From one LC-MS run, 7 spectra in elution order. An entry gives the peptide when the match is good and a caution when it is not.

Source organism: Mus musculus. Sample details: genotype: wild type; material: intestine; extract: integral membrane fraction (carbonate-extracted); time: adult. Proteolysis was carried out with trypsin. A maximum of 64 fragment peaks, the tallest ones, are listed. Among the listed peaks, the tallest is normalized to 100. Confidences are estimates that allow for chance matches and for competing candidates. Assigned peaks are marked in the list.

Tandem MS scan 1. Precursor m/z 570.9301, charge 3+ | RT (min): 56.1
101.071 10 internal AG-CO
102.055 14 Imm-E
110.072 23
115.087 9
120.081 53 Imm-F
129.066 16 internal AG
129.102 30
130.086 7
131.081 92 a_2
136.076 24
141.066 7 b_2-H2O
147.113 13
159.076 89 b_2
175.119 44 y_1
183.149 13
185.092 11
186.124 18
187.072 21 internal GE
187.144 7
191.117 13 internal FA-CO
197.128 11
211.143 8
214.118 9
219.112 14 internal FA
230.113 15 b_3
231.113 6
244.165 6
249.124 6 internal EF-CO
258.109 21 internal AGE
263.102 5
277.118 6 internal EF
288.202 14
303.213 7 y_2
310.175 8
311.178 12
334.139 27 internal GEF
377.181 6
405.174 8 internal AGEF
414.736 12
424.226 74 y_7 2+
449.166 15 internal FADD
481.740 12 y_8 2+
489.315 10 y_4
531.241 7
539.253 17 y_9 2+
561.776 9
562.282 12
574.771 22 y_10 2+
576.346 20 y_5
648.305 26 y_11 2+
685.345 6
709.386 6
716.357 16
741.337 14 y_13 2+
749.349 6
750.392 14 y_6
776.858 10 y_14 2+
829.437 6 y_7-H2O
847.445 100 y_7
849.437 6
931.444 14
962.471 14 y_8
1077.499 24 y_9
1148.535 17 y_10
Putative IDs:
1. SAAGEFADDPC(pam)SSVKR (prob. 90%)

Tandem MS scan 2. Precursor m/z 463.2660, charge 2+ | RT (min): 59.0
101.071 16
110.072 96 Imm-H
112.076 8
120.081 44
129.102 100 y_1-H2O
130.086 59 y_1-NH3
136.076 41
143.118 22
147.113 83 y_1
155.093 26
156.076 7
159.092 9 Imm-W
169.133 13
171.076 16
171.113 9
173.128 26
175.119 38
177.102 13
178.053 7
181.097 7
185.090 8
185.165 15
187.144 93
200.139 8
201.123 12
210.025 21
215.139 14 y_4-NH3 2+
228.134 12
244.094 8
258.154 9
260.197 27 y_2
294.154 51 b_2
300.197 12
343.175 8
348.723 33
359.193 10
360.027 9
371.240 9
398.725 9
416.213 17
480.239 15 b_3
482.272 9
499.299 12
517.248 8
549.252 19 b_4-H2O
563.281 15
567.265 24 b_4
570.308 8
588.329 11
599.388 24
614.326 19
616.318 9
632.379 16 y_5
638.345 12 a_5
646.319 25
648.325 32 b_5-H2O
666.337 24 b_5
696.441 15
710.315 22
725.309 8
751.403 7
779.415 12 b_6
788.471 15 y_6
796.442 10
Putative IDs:
1. HK(fo)WSVLK (prob. 75%)
2. (fo)-HKWSVLK (prob. 15%)

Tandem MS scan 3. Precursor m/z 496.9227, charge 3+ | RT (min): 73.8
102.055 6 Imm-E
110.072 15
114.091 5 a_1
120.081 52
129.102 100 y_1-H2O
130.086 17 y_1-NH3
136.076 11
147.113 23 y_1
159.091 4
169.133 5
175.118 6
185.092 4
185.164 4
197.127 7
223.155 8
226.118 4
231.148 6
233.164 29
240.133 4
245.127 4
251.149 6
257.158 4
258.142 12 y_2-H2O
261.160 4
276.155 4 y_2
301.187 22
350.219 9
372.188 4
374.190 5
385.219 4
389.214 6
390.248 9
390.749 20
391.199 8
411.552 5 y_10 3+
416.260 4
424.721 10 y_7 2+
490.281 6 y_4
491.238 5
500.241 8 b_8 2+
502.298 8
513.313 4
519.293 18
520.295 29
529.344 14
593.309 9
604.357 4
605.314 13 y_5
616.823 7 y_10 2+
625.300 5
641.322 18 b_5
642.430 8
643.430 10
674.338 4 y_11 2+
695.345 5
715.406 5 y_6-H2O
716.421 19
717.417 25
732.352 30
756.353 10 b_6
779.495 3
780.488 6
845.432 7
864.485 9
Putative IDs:
1. (fo)-LDLRDDKDTIEK (prob. 90%)

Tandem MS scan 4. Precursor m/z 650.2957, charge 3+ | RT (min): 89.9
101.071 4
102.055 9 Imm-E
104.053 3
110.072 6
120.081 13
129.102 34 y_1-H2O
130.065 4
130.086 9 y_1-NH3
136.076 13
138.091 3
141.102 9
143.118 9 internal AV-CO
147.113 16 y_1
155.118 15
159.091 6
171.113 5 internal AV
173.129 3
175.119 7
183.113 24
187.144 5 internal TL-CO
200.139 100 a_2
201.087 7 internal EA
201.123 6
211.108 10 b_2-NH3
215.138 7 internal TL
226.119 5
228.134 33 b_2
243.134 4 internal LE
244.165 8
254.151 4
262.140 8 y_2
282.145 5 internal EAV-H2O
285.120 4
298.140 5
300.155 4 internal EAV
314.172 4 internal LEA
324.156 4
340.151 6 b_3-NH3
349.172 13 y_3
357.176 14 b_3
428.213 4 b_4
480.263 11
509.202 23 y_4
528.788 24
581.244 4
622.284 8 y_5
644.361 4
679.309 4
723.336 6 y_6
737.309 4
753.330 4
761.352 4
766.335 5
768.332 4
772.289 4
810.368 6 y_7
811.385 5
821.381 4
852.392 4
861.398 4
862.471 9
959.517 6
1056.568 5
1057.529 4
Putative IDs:
1. NLEAVETLGSTSTIC(cam)SDK + an aluminium ion in place of three protons (+23.958 Da) (site open) (prob. 90%)

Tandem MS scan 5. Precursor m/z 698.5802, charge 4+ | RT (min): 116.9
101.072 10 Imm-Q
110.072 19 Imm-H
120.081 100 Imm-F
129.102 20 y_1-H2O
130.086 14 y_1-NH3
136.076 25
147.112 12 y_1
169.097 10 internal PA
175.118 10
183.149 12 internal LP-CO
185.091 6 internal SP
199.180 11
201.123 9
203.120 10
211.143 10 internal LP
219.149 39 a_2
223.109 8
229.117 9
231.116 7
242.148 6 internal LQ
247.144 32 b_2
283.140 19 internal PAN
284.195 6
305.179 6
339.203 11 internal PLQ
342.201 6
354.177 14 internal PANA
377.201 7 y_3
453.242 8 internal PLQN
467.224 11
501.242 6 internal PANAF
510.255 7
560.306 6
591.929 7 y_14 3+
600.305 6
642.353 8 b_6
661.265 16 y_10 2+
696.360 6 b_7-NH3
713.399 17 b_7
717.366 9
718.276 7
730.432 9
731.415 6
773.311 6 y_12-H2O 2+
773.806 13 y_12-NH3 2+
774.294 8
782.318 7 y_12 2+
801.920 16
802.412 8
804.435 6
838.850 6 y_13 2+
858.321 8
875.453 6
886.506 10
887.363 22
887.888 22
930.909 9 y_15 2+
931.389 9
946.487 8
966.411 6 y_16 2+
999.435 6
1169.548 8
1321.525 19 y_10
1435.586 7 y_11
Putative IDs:
1. FVLPANAFASPLQNPDNHC(cam)FC(pam)TEK (prob. 70%)
2. other (prob. 30%)

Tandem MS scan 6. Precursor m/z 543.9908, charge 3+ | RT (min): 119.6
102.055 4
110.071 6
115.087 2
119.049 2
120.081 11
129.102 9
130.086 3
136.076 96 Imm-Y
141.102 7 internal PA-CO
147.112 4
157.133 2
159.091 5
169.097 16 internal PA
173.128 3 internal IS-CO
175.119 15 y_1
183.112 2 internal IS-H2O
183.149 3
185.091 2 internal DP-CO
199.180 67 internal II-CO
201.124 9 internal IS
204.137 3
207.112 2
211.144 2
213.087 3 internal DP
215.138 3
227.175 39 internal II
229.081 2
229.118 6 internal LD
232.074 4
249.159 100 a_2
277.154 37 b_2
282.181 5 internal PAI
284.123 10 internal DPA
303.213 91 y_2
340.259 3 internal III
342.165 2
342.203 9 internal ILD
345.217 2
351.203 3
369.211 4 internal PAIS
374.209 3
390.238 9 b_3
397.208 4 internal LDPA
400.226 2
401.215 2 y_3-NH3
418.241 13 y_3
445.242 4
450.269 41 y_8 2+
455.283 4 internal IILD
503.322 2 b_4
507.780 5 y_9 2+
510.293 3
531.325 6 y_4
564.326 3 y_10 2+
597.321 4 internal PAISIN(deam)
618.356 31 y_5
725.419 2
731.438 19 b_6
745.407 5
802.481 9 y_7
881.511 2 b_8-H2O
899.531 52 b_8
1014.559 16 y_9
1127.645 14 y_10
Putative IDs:
1. YIIILDPAISIN(deam)KR (prob. 99%)

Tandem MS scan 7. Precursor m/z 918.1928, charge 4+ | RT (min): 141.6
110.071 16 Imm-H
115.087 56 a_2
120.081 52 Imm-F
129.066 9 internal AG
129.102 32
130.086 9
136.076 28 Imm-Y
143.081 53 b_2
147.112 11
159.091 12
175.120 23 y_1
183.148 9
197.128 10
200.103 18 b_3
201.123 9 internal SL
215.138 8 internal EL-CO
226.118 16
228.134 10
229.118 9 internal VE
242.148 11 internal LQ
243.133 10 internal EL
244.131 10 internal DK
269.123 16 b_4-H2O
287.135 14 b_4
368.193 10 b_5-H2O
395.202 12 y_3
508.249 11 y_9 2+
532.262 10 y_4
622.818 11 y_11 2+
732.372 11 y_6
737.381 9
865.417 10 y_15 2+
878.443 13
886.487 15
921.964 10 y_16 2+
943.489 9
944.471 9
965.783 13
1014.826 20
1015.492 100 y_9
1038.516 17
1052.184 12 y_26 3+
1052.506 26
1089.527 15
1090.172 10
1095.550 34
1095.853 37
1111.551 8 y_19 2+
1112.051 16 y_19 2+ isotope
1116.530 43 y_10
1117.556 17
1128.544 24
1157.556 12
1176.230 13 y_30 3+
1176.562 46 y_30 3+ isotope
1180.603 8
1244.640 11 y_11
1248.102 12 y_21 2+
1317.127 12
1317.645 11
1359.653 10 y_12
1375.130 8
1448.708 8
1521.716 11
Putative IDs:
1. AAGSVELFFDHC(cam)LFTMLQELDKTPGESLHGYR as its M+1 isotope (prob. 99%)